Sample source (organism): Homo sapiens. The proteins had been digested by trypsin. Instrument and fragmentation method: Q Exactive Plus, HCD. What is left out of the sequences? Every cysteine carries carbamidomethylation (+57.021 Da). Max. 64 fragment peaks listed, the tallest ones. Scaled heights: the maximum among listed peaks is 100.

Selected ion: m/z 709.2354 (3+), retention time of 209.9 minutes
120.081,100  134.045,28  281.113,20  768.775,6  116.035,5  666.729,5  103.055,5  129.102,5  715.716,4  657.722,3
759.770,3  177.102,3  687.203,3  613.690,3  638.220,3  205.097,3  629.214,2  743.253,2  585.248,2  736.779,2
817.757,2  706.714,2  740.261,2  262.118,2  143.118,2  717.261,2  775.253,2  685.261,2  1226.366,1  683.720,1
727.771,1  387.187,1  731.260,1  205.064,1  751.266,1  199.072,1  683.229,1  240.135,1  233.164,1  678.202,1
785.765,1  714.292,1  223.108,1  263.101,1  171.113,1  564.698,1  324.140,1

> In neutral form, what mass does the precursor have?
A neutral mass of 2124.684 Da follows from (m/z − 1.00728) × 3.

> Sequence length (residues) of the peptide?
17 amino acid residues.

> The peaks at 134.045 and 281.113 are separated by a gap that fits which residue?
Between the peaks lies a gap of 147.068, matching phenylalanine (F), for which the residue mass is 147.068.

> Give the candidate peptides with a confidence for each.
  KEES[Phospho]EES[Phospho]DDDM[Oxidation]GFGLFD (0.99)

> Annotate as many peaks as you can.
134.045 (y1), 281.113 (y2), 387.187 (b3), 683.229 (b5), 116.035 (y1-H2O), 263.101 (y2-H2O), 240.135 (b2-H2O), 585.248 (b5-H3PO4), 714.292 (b6-H3PO4), 1226.366 (b10-H3PO4), 613.690 (b10-H3PO4++), 687.203 (b11-H3PO4++), 715.716 (b12-H3PO4++), 817.757 (b14-H3PO4++), 143.118 (internal GL-CO), 171.113 (internal GL), 177.102 (internal GF-CO), 205.064 (internal M[Oxidation]G), 205.097 (internal GF), 262.118 (internal GFG), 120.081 (Imm-F)

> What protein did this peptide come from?
Large ribosomal subunit protein P2 (RPLP2, P05387), residues 99 to 115; it is shared, with other genes numbering 1.

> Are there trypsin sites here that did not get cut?
Yes: after K1 (1 in all).

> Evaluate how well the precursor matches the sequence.
The calculated m/z equals 709.2338; accordingly, the error equals +2.2 ppm.

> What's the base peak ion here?
The m/z 120.081 peak is Imm-F, meaning the immonium ion of phenylalanine.